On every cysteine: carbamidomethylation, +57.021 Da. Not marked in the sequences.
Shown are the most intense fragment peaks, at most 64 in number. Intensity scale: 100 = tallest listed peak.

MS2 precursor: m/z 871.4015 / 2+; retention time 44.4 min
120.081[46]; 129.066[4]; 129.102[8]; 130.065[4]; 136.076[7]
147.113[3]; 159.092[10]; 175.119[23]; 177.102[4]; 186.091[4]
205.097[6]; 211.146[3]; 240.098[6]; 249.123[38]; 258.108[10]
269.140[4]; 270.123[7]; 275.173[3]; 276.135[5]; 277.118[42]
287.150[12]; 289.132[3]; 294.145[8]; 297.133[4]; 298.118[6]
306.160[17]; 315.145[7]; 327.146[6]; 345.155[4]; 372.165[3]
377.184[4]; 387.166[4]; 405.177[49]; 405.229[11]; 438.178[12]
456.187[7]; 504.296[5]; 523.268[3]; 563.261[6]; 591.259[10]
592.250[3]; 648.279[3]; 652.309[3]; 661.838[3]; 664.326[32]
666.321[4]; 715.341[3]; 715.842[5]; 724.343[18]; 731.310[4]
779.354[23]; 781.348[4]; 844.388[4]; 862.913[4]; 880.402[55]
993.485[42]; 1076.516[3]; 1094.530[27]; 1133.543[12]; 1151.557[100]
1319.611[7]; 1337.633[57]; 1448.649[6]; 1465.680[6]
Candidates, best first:
1) FEQWGTLTDCVVMR: 0.99
Monoisotopic mass: 1740.7964 Da; Share of listed intensity explained: 82%; Bond coverage: 12 of 13; Precursor neutral mass: 1740.788 Da; Peptide ends: one end was not made by the enzyme
Fragment annotation:
175.12: y1
306.16: y2
405.23: y3
504.30: y4
664.33: y5
779.35: y6
880.40: y7
993.49: y8
1094.53: y9
1151.56: y10
1337.63: y11
1465.68: y12
277.12: b2
405.18: b3
591.26: b4
648.28: b5
289.13: y2-NH3
1076.52: y9-H2O
1133.54: y10-H2O
724.34: y12-H2O^2+
387.17: b3-H2O
731.31: b6-H2O
249.12: a2
377.18: a3
563.26: a4
240.10: internal EQ-H2O
258.11: internal EQ
287.15: internal QW-CO
315.15: internal QW
327.15: internal WGT-H2O
345.16: internal WGT
372.17: internal QWG
120.08: imm(F)
159.09: imm(W)

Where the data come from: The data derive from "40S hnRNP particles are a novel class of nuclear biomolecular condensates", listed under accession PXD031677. Sample origin: Homo sapiens. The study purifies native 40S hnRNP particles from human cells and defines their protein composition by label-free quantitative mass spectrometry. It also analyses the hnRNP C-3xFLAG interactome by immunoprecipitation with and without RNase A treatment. The protease used was trypsin.